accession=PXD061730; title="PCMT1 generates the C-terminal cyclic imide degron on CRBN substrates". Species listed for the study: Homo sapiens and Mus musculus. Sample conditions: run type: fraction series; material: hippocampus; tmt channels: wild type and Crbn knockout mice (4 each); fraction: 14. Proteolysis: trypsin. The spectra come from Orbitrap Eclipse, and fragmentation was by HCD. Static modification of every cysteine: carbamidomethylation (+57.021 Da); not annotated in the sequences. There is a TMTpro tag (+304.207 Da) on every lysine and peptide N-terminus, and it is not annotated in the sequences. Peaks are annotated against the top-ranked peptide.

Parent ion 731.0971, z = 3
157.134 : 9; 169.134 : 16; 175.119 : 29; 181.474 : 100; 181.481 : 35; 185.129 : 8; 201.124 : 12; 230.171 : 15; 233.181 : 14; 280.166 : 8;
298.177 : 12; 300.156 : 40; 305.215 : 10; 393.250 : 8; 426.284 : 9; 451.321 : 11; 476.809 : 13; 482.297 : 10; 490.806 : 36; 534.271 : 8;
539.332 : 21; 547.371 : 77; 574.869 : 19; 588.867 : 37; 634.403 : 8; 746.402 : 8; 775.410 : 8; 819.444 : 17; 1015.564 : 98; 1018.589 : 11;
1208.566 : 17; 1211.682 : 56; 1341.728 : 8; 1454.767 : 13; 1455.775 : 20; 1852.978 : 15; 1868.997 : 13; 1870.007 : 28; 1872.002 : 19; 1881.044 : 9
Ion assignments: 175.119 y1, 534.271 y4, 819.444 y7, 1015.564 y9, 1211.682 y11, 1454.767 y13, 426.284 b2++, 490.806 b3++, 539.332 b4++, 588.867 b5++, 482.297 b3-NH3++, 280.166 int(PVT-H2O), 298.177 int(PVT), 393.250 int(PVPV), 305.215 cleaved tag, 1455.775 y13 M+1
Proposed peptide: KNEPVPVTLAMVER (prob. 99%)
Formula: C85[13C]14H169N21[15N]4O27S
Calculated monoisotopic mass: 2190.2692 Da
Share of listed intensity explained: 43%
Bond coverage: 8 of 13
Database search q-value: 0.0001
Protein's organism: Mus musculus
Observed mass: 2190.269 Da